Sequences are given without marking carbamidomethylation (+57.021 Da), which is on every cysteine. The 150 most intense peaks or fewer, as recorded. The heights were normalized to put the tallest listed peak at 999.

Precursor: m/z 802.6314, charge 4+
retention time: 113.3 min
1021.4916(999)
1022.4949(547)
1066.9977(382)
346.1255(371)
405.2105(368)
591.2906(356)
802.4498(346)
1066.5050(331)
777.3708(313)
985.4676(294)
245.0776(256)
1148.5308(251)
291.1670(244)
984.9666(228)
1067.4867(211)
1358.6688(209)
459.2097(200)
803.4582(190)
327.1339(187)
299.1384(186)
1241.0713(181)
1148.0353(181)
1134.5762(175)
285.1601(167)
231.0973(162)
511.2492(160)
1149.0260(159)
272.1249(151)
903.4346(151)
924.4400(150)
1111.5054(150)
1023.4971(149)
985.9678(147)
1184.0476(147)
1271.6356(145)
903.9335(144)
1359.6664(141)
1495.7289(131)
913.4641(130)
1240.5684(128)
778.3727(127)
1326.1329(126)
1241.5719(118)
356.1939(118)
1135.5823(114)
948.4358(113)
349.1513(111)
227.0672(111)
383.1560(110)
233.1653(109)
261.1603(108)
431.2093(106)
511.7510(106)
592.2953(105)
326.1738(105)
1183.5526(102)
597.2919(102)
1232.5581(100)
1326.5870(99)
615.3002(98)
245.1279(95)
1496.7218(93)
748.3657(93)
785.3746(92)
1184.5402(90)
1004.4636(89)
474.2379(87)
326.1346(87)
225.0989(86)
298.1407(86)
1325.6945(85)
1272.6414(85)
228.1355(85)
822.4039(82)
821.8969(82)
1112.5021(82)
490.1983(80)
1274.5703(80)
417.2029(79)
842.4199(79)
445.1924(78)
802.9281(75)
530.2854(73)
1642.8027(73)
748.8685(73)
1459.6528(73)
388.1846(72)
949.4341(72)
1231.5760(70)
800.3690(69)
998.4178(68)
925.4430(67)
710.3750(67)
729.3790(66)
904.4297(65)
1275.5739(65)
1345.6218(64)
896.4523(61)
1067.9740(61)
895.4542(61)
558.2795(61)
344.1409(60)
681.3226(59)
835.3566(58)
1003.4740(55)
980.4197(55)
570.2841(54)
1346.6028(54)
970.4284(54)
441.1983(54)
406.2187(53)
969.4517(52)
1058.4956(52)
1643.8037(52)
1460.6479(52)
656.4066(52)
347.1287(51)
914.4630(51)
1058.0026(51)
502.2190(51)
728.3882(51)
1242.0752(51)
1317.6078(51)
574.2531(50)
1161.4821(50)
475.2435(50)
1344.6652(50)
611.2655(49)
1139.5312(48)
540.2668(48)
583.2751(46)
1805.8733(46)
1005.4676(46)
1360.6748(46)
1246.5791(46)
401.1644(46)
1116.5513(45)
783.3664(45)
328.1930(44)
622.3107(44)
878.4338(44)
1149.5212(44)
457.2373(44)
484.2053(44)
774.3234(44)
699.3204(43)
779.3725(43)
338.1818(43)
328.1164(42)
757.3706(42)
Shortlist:
1. LTEDVGLNAYYYYFHSHLPFWWNSGK [99%]
Modified residues: none; Mass error: +1.2 ppm; Share of listed intensity explained: 72%; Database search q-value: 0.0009; Observed mass: 3206.496 Da; Order not fixed by the main ion series: L1-D4, S24-K26
Identified fragments:
mz,ion
291.1670,y3
405.2105,y4
591.2906,y5
777.3708,y6
924.4400,y7
1021.4916,y8
511.2492,y8 2+
1134.5762,y9
1271.6356,y10
1358.6688,y11
1495.7289,y12
748.3657,y12 2+
1642.8027,y13
821.8969,y13 2+
1805.8733,y14
903.4346,y14 2+
984.9666,y15 2+
1066.5050,y16 2+
1148.0353,y17 2+
1183.5526,y18 2+
1240.5684,y19 2+
459.2097,b4
558.2795,b5
615.3002,b6
728.3882,b7
913.4641,b9
388.1846,y4-NH3
1003.4740,y8-H2O
1004.4636,y8-NH3
1231.5760,y19-H2O 2+
326.1738,b3-H2O
441.1983,b4-H2O
540.2668,b5-H2O
597.2919,b6-H2O
710.3750,b7-H2O
895.4542,b9-H2O
530.2854,a5
225.0989,HS internal
227.0672,ED-H2O internal
228.1355,LN internal
231.0973,TE internal
245.0776,ED internal
245.1279,PF internal
272.1249,DVG internal
299.1384,YY-CO internal
327.1339,YY internal
328.1164,TED-H2O internal
338.1818,SHL internal
346.1255,TED internal
349.1513,NAY internal
356.1939,GLNA internal
431.2093,PFW internal
445.1924,TEDV internal
475.2435,HSHL internal
490.1983,YYY internal
611.2655,YYFH internal
347.1287,TED internal 13C
511.7510,y8 2+ 13C
592.2953,y5 13C
748.8685,y12 2+ 13C
778.3727,y6 13C
779.3725,y6 13C2
822.4039,y13 2+ 13C
896.4523,b9-H2O 13C
903.9335,y14 2+ 13C
904.4297,y14 2+ 13C2
914.4630,b9 13C
925.4430,y7 13C
985.4676,y15 2+ 13C
985.9678,y15 2+ 13C2
1005.4676,y8-NH3 13C
1022.4949,y8 13C
1023.4971,y8 13C2
1066.9977,y16 2+ 13C
1135.5823,y9 13C
1148.5308,y17 2+ 13C
1149.0260,y17 2+ 13C2
1149.5212,y17 2+ 13C3
1184.0476,y18 2+ 13C
1184.5402,y18 2+ 13C2
1241.0713,y19 2+ 13C
1241.5719,y19 2+ 13C2
1242.0752,y19 2+ 13C3
1272.6414,y10 13C
1359.6664,y11 13C
1360.6748,y11 13C2
1496.7218,y12 13C
1643.8037,y13 13C

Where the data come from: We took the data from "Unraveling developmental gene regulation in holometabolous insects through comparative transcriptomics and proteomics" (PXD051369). Sample species: Bombyx mori. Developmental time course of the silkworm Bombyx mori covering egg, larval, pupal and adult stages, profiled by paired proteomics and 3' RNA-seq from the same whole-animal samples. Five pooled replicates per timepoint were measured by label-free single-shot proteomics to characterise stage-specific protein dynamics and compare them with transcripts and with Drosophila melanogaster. The sample: material: whole animal; time: pupa, day 3 post-pupation; stage: pupa. The digesting enzyme was trypsin. The peptide ions were fragmented by HCD; the mass spectrometer was Orbitrap Exploris 480.